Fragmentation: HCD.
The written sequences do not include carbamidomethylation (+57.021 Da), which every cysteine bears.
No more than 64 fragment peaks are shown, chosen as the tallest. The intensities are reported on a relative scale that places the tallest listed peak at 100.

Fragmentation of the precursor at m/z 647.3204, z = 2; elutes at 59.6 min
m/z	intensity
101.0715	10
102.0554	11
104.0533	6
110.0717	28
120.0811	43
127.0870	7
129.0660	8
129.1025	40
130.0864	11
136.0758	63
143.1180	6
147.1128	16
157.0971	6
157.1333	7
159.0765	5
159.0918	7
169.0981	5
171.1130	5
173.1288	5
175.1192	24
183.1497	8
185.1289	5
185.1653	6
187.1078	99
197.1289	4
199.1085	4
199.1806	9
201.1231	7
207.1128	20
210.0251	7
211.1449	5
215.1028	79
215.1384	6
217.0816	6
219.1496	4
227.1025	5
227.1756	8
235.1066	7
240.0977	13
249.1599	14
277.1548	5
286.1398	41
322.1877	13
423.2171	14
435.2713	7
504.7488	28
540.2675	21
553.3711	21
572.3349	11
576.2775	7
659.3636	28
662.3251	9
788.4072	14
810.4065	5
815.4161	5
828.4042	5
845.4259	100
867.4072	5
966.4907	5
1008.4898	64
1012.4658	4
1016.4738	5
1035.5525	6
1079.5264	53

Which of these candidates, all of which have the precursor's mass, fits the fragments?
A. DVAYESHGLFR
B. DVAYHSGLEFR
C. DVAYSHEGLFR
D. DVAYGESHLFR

D

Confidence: fairly high
Fragment assignments:
y7	845.4259
a2	187.1078
b2	215.1028
y8	1008.4898
immonium Y	136.0758
y9	1079.5264
immonium F	120.0811
b3	286.1398
y5	659.3636
y8^2	504.7488
immonium H	110.0717
y1	175.1192
y9^2	540.2675
int(AY-CO)	207.1128
y7^2	423.2171
y6	788.4072
y2	322.1877
y4	572.3349
immonium E	102.0554
y3	435.2713
int(AY)	235.1066
int(VA-CO)	143.1180
int(ES)	217.0816
int(VA)	171.1130
y7-NH3	828.4042